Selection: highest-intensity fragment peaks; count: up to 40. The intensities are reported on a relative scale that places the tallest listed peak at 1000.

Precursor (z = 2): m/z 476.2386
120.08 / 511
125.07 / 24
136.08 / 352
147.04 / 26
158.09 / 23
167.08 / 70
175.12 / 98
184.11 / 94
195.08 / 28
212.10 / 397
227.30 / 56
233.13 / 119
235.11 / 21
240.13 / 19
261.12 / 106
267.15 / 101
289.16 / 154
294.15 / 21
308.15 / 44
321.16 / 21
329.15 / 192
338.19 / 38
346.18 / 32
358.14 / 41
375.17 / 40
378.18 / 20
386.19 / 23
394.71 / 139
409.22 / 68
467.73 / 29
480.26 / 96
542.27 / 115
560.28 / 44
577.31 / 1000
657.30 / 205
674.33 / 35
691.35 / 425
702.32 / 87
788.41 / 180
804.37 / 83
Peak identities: y1 175.12 | y2 338.19 | y3 409.22 | y4 480.26 | y5 577.31 | y5^2 289.16 | y6 691.35 | y6^2 346.18 | y7 788.41 | y7^2 394.71 | b2 261.12 | b3 375.17 | y1-17 158.09 | y2-17 321.16 | y5-17 560.28 | y6-17 674.33 | y7-17^2 386.19 | b3-17 358.14 | a2 233.13 | precursor-17^2 467.73 | internal PN-28 184.11 | internal PN 212.10 | internal AY 235.11 | internal PAA 240.13 | imm(Y) 136.08
Shortlist:
- YPNPAAYR (99%)
Theoretical neutral mass: 950.4610 Da
Error: +1.7 ppm
Cleavages seen: 7 of 7

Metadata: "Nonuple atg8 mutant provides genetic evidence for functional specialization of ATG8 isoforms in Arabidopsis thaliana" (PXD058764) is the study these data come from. Origin (species): Arabidopsis thaliana. Recorded for this sample: strain: Col-0; material: seedlings, 7-day-old; extract: streptavidin pull-down of biotinylated proteins, on-bead trypsin digest. enzyme=trypsin. MS/MS on Orbitrap Exploris 480, fragmentation by HCD.